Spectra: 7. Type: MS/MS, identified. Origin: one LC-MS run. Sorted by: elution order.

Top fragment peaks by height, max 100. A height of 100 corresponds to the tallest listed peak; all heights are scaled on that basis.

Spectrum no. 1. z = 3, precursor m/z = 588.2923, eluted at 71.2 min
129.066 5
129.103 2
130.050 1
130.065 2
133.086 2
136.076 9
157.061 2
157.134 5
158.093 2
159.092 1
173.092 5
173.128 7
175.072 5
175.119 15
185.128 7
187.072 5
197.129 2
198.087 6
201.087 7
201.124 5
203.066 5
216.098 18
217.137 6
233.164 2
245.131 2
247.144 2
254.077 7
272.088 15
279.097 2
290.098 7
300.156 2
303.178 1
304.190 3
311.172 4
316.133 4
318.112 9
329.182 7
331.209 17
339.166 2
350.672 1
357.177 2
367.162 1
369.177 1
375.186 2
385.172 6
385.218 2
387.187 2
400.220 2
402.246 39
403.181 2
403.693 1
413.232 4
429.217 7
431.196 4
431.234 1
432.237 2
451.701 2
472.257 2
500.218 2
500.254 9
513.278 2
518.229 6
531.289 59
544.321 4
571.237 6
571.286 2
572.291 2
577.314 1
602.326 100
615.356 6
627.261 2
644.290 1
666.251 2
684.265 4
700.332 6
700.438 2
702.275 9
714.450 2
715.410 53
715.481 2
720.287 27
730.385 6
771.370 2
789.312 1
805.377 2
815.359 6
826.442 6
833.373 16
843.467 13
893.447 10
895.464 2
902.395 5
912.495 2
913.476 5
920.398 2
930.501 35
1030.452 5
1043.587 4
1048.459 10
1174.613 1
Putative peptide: N[+0.9840]SSLGEMISQLAQ[+0.9840]AGVR
Confidence: 99%
Competing matches: n/a
Calculated mass: 1761.8567 Da
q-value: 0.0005
Protein's organism: Cupriavidus necator
Peaks accounted for: internal AG = 129.066 | internal LA-CO = 157.134 | y1-NH3 = 158.093 | internal AQ[+0.9840]-CO = 173.092 | internal SL-CO = 173.128 | a2 = 175.072 | y1 = 175.119 | internal LA = 185.128 | internal GE = 187.072 | internal SQ-H2O = 198.087 | internal AQ[+0.9840] = 201.087 | internal SL = 201.124 | b2 = 203.066 | internal SQ = 216.098 | internal MI-CO = 217.137 | internal MI = 245.131 | b3-H2O = 272.088 | b3 = 290.098 | internal LGE = 300.156 | internal ISQ-H2O = 311.172 | internal GEM = 318.112 | internal ISQ = 329.182 | y3 = 331.209 | internal Q[+0.9840]AGV = 357.177 | a4 = 375.186 | b4-H2O = 385.172 | y4-NH3 = 385.218 | internal SLGE = 387.187 | internal SQLA = 400.220 | y4 = 402.246 | b4 = 403.181 | internal LGEM = 431.196 | y5 = 531.289 | b6-H2O = 571.237 | y6 = 602.326 | b7-H2O = 702.275 | y7 = 715.410 | b7 = 720.287 | a8 = 805.377 | b8-H2O = 815.359 | y8-NH3 = 826.442 | b8 = 833.373 | y8 = 843.467 | b9-H2O = 902.395 | y9-H2O = 912.495 | y9-NH3 = 913.476 | b9 = 920.398 | y9 = 930.501 | b10-H2O = 1030.452 | y10 = 1043.587 | b10 = 1048.459

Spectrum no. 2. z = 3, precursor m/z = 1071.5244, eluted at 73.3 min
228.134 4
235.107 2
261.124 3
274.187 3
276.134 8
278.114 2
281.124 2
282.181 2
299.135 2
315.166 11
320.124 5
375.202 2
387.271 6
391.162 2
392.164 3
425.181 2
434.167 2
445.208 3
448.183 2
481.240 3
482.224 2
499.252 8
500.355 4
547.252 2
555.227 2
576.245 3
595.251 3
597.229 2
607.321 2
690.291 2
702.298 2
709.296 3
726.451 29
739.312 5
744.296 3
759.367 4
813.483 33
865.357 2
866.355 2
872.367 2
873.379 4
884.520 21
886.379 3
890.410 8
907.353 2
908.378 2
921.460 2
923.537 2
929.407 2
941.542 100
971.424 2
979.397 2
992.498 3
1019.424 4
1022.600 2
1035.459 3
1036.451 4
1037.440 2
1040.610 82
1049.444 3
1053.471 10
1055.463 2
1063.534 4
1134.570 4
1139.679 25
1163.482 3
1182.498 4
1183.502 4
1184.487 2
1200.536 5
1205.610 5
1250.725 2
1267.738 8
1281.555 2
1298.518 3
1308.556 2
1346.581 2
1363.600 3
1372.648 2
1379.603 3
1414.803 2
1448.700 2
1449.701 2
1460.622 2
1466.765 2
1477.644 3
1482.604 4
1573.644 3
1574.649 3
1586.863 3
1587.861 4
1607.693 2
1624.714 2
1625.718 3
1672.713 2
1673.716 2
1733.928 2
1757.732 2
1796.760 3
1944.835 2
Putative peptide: SLNPSPYMYFYNFGDFQVVGASPEILVR at M+2
Confidence: 99%
Competing matches: n/a
Calculated mass: 3209.5532 Da
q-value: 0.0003
Protein's organism: Cupriavidus necator
Peaks accounted for: internal LN = 228.134 | internal PY = 261.124 | y2 = 274.187 | internal FQ = 276.134 | internal YN = 278.114 | internal NPS-H2O = 281.124 | internal NPS = 299.135 | b3 = 315.166 | internal FGD = 320.124 | internal FQV = 375.202 | y3 = 387.271 | internal DFQ = 391.162 | internal PYM = 392.164 | internal FYN = 425.181 | internal NFGD = 434.167 | internal PSPY = 445.208 | internal GDFQ = 448.183 | b5-H2O = 481.240 | b5-NH3 = 482.224 | b5 = 499.252 | y4 = 500.355 | internal PYMY = 555.227 | internal PSPYM = 576.245 | internal PYMYF = 702.298 | y6 = 726.451 | internal PSPYMY = 739.312 | b7 = 759.367 | y7 = 813.483 | internal PYMYFY = 865.357 | internal PYMYFY M+1 = 866.355 | b8-NH3 = 873.379 | y8 = 884.520 | b8 = 890.410 | y9-H2O = 923.537 | y9 = 941.542 | y10-H2O = 1022.600 | b9-H2O = 1035.459 | b9-NH3 = 1036.451 | y10 = 1040.610 | b9 = 1053.471 | y11 = 1139.679 | b10 = 1200.536 | y12 = 1267.738 | b11-NH3 = 1346.581 | b11 = 1363.600 | y13 = 1414.803 | y25^2 = 1448.700 | b12-NH3 = 1460.622 | b12 = 1477.644 | y15 = 1586.863 | y15 M+1 = 1587.861 | b13-NH3 = 1607.693 | b13 = 1624.714 | b13 M+1 = 1625.718 | y16 = 1733.928 | b15 = 1796.760

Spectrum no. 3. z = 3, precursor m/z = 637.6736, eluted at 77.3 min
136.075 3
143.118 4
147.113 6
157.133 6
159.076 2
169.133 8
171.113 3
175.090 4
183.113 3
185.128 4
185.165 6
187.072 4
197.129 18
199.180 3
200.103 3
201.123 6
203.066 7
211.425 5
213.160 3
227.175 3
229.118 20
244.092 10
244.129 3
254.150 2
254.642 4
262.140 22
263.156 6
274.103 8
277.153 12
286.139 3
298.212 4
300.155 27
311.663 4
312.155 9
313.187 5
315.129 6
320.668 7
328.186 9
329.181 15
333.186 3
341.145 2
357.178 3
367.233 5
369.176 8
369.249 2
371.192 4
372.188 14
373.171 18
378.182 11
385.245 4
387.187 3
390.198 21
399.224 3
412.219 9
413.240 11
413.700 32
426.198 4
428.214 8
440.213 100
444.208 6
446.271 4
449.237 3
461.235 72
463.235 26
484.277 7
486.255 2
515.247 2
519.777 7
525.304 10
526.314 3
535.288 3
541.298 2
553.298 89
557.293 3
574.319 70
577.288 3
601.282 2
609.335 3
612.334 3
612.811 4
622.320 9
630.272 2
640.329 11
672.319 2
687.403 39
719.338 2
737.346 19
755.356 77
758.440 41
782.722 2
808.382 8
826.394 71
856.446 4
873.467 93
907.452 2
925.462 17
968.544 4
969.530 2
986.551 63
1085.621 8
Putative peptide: [+26.0157]-VADQISDAVLDAILAQDK
Confidence: 85%
Competing matches: something unlisted (15%)
Calculated mass: 1909.9997 Da
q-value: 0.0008
Protein's organism: Cupriavidus necator
Peaks accounted for: internal AV-CO = 143.118 | y1 = 147.113 | internal AI-CO = 157.133 | internal AD-CO = 159.076 | a2 = 169.133 | internal AV = 171.113 | internal IS-H2O = 183.113 | internal AI = 185.128 | internal VL-CO = 185.165 | internal AD = 187.072 | b2 = 197.129 | internal IL-CO = 199.180 | internal AQ = 200.103 | internal IS = 201.123 | internal SD = 203.066 | internal VL = 213.160 | internal IL = 227.175 | internal LD = 229.118 | internal DQ = 244.092 | y2-H2O = 244.129 | y2 = 262.140 | internal SDA = 274.103 | internal DAV = 286.139 | internal AIL = 298.212 | internal LDA = 300.155 | b3 = 312.155 | internal LAQ = 313.187 | internal ADQ = 315.129 | internal VLD = 328.186 | internal QIS = 329.181 | internal DQI = 357.178 | internal AILA = 369.249 | y3-H2O = 372.188 | y3-NH3 = 373.171 | internal ISDA = 387.187 | y3 = 390.198 | internal DAVL = 399.224 | a4 = 412.219 | internal LDAI = 413.240 | internal ADQI = 428.214 | b4 = 440.213 | y4-NH3 = 444.208 | y4 = 461.235 | a5 = 525.304 | b5-H2O = 535.288 | b5 = 553.298 | y5-NH3 = 557.293 | y5 = 574.319 | a6 = 612.334 | b6-H2O = 622.320 | b6 = 640.329 | y6 = 687.403 | b7-H2O = 737.346 | b7 = 755.356 | y7 = 758.440 | b8-H2O = 808.382 | b8 = 826.394 | y8-NH3 = 856.446 | y8 = 873.467 | b9-H2O = 907.452 | b9 = 925.462 | y9-H2O = 968.544 | y9-NH3 = 969.530 | y9 = 986.551 | y10 = 1085.621

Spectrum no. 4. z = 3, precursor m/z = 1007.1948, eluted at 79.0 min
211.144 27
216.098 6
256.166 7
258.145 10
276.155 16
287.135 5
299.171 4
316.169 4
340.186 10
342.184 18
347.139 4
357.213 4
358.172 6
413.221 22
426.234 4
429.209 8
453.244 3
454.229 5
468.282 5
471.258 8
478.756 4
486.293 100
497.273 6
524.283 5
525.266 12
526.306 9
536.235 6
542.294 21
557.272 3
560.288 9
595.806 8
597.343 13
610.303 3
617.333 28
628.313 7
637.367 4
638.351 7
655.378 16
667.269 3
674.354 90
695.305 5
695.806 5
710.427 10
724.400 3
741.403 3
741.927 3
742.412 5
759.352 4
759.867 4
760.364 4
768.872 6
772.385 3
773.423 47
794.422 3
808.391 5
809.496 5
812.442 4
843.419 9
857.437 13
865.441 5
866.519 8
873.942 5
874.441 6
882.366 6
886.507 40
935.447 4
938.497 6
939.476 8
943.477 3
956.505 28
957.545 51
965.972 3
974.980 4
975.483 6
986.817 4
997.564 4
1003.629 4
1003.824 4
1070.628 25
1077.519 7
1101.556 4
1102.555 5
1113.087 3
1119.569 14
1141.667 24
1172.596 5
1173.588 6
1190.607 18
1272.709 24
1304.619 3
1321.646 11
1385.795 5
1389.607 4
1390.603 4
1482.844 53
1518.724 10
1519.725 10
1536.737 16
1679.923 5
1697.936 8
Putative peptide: IAATNAISDVYAMGGTPIMALALVGMPIEK at M+1
Confidence: 99%
Competing matches: n/a
Calculated mass: 3017.5640 Da
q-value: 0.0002
Protein's organism: Cupriavidus necator
Peaks accounted for: internal PI = 211.144 | internal TN = 216.098 | b3 = 256.166 | y2-H2O = 258.145 | y2 = 276.155 | internal ATN = 287.135 | internal NAI = 299.171 | internal IMA = 316.169 | internal PIE = 340.186 | internal PIM = 342.184 | internal MGGT = 347.139 | b4 = 357.213 | internal AATN = 358.172 | internal PIMA = 413.221 | b5-H2O = 453.244 | b5-NH3 = 454.229 | y4-H2O = 468.282 | b5 = 471.258 | y4 = 486.293 | b6-H2O = 524.283 | b6-NH3 = 525.266 | internal PIMAL = 526.306 | b6 = 542.294 | internal PIMALA = 597.343 | y5 = 617.333 | b7-H2O = 637.367 | b7-NH3 = 638.351 | b7 = 655.378 | y6 = 674.354 | b8-H2O = 724.400 | y14^2 = 741.927 | b8 = 742.412 | y7 = 773.423 | y16-NH3^2 = 812.442 | b9 = 857.437 | y8 = 886.507 | b10-H2O = 938.497 | b10-NH3 = 939.476 | b10 = 956.505 | y9 = 957.545 | y10 = 1070.628 | b11-H2O = 1101.556 | b11-H2O M+1 = 1102.555 | b11 = 1119.569 | y11 = 1141.667 | b12-H2O = 1172.596 | b12-NH3 = 1173.588 | b12 = 1190.607 | y12 = 1272.709 | b13-NH3 = 1304.619 | b13 = 1321.646 | y13 = 1385.795 | y14 = 1482.844 | b16-H2O = 1518.724 | b16-H2O M+1 = 1519.725 | b16 = 1536.737 | y17-H2O = 1679.923 | y17 = 1697.936

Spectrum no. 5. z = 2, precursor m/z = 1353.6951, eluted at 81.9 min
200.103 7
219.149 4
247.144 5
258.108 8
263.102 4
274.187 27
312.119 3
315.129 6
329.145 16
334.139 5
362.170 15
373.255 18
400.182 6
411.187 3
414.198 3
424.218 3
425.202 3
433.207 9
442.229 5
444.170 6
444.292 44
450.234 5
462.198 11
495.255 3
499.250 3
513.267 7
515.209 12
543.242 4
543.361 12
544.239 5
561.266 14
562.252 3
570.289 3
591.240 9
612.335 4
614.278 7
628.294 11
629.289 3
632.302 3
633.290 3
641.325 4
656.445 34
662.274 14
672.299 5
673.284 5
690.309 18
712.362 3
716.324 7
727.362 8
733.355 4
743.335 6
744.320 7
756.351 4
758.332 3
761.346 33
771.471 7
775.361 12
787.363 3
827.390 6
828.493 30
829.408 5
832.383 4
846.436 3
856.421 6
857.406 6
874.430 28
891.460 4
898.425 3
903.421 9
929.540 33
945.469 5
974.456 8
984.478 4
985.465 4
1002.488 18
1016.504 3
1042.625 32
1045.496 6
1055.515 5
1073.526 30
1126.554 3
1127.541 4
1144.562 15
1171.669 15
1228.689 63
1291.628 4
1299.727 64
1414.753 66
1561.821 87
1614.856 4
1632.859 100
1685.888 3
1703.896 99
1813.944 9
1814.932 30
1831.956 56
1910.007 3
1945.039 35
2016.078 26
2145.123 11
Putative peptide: VFDAQEALQAAFDAGELTGDLVAVVR at M+1
Confidence: 99%
Competing matches: n/a
Calculated mass: 2704.3708 Da
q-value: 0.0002
Protein's organism: Cupriavidus necator
Peaks accounted for: internal AQ = 200.103 | a2 = 219.149 | b2 = 247.144 | internal QE = 258.108 | internal FD = 263.102 | y2 = 274.187 | internal DAQ = 315.129 | internal AQE = 329.145 | internal FDA = 334.139 | b3 = 362.170 | y3 = 373.255 | internal AQEA = 400.182 | b4 = 433.207 | internal QEAL = 442.229 | internal DAQE = 444.170 | y4 = 444.292 | internal FDAQ = 462.198 | y5 = 543.361 | b5-NH3 = 544.239 | b5 = 561.266 | y6 = 656.445 | b6-H2O = 672.299 | b6-NH3 = 673.284 | b6 = 690.309 | a7 = 733.355 | b7-H2O = 743.335 | b7-NH3 = 744.320 | b7 = 761.346 | y7 = 771.471 | y8 = 828.493 | a8 = 846.436 | b8-H2O = 856.421 | b8-NH3 = 857.406 | b8 = 874.430 | y9 = 929.540 | b9-H2O = 984.478 | b9-NH3 = 985.465 | b9 = 1002.488 | y10 = 1042.625 | b10-H2O = 1055.515 | b10 = 1073.526 | b11-H2O = 1126.554 | b11-NH3 = 1127.541 | b11 = 1144.562 | y11 = 1171.669 | y12 = 1228.689 | b12 = 1291.628 | y13 = 1299.727 | y14 = 1414.753 | y15 = 1561.821 | y16-H2O = 1614.856 | y16 = 1632.859 | y17-H2O = 1685.888 | y17 = 1703.896 | y18-H2O = 1813.944 | y18-NH3 = 1814.932 | y18 = 1831.956 | y19 = 1945.039 | y20 = 2016.078 | y21 = 2145.123

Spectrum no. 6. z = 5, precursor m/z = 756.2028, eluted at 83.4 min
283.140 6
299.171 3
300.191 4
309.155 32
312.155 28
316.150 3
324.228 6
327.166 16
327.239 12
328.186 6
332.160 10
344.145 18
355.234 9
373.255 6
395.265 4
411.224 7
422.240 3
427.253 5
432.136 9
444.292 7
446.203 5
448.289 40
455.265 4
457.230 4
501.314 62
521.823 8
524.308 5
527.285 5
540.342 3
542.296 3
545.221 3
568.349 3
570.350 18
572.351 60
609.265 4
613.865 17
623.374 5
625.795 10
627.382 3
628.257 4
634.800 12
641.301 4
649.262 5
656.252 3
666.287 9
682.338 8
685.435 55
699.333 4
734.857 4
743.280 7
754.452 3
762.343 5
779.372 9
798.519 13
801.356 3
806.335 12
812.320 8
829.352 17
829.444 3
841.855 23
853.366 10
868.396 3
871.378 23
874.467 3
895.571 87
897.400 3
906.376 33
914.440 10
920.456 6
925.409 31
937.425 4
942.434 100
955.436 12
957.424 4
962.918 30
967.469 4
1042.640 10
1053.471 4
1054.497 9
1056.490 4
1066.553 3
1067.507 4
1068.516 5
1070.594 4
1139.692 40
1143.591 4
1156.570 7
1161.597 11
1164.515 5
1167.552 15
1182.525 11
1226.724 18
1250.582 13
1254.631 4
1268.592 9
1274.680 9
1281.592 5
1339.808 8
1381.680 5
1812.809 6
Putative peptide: YPANYGYIPQTLSGDGDPVDVLVLSPFPILAGAVVR at M+3
Confidence: 99%
Competing matches: n/a
Calculated mass: 3772.9716 Da
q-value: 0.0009
Protein's organism: Cupriavidus necator
Peaks accounted for: internal PAN = 283.140 | internal AGAV = 299.171 | internal VLS = 300.191 | internal PQT-H2O = 309.155 | internal DPV = 312.155 | internal PIL = 324.228 | internal PQT = 327.166 | internal DVL = 328.186 | b3 = 332.160 | internal ILAG = 355.234 | y3 = 373.255 | internal PILA = 395.265 | internal PVDV = 411.224 | internal VDVL = 427.253 | y4 = 444.292 | b4 = 446.203 | y9^2 = 448.289 | internal PFPI = 455.265 | y5 = 501.314 | y10^2 = 521.823 | internal PVDVL = 524.308 | internal PQTLS = 527.285 | internal PFPIL = 568.349 | y11^2 = 570.350 | y6 = 572.351 | b5 = 609.265 | y12^2 = 613.865 | internal PVDVLV = 623.374 | b6-NH3 = 649.262 | b6 = 666.287 | y7 = 685.435 | y8 = 798.519 | a7 = 801.356 | b7-NH3 = 812.320 | b7 = 829.352 | y9 = 895.571 | a8 = 914.440 | b8-NH3 = 925.409 | b8 = 942.434 | y10 = 1042.640 | y11 = 1139.692 | b10 = 1167.552 | y12 = 1226.724 | b11-H2O = 1250.582 | b11 = 1268.592 | y13 = 1339.808 | b12 = 1381.680 | b17 = 1812.809

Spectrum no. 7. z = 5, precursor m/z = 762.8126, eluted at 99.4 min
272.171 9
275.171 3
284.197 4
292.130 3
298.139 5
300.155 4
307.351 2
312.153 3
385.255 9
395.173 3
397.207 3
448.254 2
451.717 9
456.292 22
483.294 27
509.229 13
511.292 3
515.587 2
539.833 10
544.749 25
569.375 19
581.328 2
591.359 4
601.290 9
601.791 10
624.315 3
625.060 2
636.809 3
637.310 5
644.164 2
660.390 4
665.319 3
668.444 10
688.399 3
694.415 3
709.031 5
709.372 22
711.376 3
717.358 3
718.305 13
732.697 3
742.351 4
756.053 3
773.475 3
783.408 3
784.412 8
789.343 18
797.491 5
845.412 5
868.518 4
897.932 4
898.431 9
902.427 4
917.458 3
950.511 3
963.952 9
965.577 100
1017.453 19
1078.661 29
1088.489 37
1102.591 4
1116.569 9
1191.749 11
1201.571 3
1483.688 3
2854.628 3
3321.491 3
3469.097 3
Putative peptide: YPEDAAAAIDALAGTAPDVMVVAAYGLILPAEVLALPR at M+2
Confidence: 90%
Competing matches: n/a
Calculated mass: 3807.0168 Da
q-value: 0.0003
Protein's organism: Cupriavidus necator
Peaks accounted for: y2 = 272.171 | internal GLI = 284.197 | internal AYG = 292.130 | internal PAE = 298.139 | internal AID = 300.155 | internal PDV = 312.153 | y3 = 385.255 | internal PAEV = 397.207 | y4 = 456.292 | y9^2 = 483.294 | y10^2 = 539.833 | y5 = 569.375 | internal PAEVLA = 581.328 | y6 = 668.444 | b7 = 718.305 | b8 = 789.343 | y7 = 797.491 | y8 = 868.518 | b9 = 902.427 | y9 = 965.577 | b10 = 1017.453 | y10 = 1078.661 | b11 = 1088.489 | y11 = 1191.749 | b12 = 1201.571

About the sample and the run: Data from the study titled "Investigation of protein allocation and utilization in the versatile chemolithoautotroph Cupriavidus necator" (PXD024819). Source species: Cupriavidus necator H16. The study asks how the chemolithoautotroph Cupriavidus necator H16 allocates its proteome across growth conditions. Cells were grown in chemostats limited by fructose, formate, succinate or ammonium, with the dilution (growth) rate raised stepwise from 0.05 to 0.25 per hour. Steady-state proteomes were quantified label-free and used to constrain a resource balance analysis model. The sample: strain: H16 (DSM 428); genome: GCA_000009285.2; material: whole cells; setting: chemostat steady state; medium: minimal medium, ammonium limitation (fructose carbon source); dilution rate: 0.20 per hour. Proteins were subjected to digestion with trypsin. The fragmentation method was HCD, and the measurements were made on Q Exactive HF.